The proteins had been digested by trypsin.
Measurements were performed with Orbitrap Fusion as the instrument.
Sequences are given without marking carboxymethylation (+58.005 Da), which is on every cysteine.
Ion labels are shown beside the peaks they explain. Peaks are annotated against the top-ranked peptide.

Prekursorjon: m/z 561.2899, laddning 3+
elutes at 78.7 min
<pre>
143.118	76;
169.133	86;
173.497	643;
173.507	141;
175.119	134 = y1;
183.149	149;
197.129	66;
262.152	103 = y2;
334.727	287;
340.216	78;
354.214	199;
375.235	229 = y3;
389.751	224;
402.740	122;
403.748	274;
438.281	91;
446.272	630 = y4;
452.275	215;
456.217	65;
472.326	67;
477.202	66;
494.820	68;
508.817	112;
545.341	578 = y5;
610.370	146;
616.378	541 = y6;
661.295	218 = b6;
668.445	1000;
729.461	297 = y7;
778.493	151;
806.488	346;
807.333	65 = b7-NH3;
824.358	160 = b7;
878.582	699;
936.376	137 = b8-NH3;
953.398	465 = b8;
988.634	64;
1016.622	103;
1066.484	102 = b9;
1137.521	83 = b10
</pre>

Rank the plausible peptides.
YPQTGNYELAVALSR
Certainty: 0.98

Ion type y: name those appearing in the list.
y1, y2, y3, y4, y5, y6 and y7.

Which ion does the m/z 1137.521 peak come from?
Ion: b10. m/z: 1137.521. Corresponds to the first 10 residues (YPQTGNYELA), charge 1+.

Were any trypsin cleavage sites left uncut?
No site was missed.

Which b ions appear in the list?
b6, b7, b8, b9 and b10.